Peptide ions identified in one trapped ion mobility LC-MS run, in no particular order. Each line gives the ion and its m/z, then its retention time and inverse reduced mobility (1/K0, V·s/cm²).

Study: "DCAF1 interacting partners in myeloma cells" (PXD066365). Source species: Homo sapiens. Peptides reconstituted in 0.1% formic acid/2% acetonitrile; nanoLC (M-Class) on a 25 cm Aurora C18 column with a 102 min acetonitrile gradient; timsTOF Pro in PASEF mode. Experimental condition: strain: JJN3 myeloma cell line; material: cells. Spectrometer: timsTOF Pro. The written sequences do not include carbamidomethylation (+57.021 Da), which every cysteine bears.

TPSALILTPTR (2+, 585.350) RT 65.9 min; 1/K0 = 0.897
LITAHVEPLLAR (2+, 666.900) RT 67.1 min; 1/K0 = 0.999
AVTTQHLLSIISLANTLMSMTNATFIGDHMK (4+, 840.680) RT 118.6 min; 1/K0 = 1.020
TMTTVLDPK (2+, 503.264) RT 49.7 min; 1/K0 = 0.851
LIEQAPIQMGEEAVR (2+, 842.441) RT 78.2 min; 1/K0 = 1.052
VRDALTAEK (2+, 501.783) RT 13.8 min; 1/K0 = 0.838
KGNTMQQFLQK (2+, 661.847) RT 46.9 min; 1/K0 = 0.950
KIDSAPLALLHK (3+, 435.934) RT 58.9 min; 1/K0 = 0.783
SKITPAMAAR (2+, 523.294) RT 32.8 min; 1/K0 = 0.854
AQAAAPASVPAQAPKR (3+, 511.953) RT 37.6 min; 1/K0 = 0.832
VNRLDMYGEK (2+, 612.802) RT 40.1 min; 1/K0 = 0.909
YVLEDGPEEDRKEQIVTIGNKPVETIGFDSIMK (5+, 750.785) RT 92.2 min; 1/K0 = 1.008
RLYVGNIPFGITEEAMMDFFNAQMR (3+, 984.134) RT 116.2 min; 1/K0 = 1.020
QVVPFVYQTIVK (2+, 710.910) RT 91.0 min; 1/K0 = 1.002
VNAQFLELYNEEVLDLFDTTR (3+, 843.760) RT 115.1 min; 1/K0 = 1.050
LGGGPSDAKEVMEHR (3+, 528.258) RT 41.7 min; 1/K0 = 0.792
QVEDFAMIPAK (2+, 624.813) RT 71.7 min; 1/K0 = 0.922
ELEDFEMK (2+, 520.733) RT 61.7 min; 1/K0 = 0.852
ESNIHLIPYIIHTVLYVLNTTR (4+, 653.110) RT 118.8 min; 1/K0 = 0.889
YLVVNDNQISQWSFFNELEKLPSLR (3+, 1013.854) RT 111.9 min; 1/K0 = 1.036
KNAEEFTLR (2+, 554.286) RT 40.1 min; 1/K0 = 0.866
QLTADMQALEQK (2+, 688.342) RT 64.7 min; 1/K0 = 0.971
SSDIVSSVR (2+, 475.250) RT 40.6 min; 1/K0 = 0.811
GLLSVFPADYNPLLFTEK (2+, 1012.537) RT 111.8 min; 1/K0 = 1.193
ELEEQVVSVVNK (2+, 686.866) RT 69.0 min; 1/K0 = 0.962